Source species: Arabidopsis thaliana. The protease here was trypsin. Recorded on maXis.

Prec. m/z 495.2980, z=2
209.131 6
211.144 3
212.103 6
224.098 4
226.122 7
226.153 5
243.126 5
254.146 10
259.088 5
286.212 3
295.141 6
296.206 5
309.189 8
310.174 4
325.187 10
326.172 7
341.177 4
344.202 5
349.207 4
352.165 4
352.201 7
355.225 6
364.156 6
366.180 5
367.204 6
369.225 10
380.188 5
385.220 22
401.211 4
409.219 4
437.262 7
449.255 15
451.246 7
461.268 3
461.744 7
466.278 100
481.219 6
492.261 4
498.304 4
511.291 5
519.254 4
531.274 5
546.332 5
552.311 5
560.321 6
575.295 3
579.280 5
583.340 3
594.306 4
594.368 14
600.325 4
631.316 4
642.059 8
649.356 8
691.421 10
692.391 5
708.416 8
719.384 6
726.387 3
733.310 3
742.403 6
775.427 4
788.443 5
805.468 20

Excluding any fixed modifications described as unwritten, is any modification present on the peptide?
No reportable modification.

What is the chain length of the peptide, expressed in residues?
A total of 9 residues.

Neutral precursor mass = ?
The neutral mass is 988.581 Da, from (m/z − 1.00728) × 2.

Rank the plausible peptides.
ALPNKPPPR [0.99]

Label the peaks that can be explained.
internal-LPN: 325.187
y3-NH3: 352.201
y3: 369.225
y4-NH3: 449.255
y4: 466.278
y5: 594.368
y6: 708.416
y7-NH3: 788.443
y7: 805.468

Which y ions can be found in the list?
y3, y4, y5, y6 and y7.

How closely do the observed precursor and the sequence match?
The calculated value is m/z 495.2982, and the resulting error is -0.4 ppm.